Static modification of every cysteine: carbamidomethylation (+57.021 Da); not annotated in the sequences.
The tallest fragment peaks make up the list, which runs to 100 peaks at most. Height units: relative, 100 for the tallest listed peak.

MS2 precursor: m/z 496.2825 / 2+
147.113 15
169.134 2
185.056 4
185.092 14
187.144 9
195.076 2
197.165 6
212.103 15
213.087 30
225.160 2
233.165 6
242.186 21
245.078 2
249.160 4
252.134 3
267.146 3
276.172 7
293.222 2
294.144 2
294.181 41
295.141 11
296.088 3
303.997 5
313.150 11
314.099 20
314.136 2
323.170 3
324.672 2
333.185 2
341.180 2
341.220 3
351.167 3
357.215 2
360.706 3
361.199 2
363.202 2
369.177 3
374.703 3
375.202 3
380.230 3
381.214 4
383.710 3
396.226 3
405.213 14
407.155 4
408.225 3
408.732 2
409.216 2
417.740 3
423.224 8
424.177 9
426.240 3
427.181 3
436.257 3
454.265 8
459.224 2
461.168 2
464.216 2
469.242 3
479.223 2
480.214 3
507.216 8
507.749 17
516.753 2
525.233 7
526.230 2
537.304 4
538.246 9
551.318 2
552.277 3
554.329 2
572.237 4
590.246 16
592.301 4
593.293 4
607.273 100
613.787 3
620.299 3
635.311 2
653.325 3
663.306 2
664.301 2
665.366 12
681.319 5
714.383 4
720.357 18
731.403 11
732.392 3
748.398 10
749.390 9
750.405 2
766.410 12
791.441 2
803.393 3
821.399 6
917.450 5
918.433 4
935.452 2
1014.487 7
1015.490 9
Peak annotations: 147.113 = y1; 225.160 = b2-17; 242.186 = b2; 357.215 = b3; 408.225 = y3; 423.224 = b7(2+); 714.383 = b6-17; 731.403 = b6
Putative IDs:
1) IKDNLFNK 90%
Modifications: none
Mass error: +0.6 ppm
Bonds covered: 5 of 7
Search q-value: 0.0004
Order not shown by the fragments: I1-K2, N4-L5

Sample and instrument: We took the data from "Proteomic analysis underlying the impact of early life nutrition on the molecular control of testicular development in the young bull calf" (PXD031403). The sample analysed here came from Bos taurus. The sample: material: testes parenchyma. Digestion was done with trypsin. Fragmentation: HCD; instrument: Q Exactive.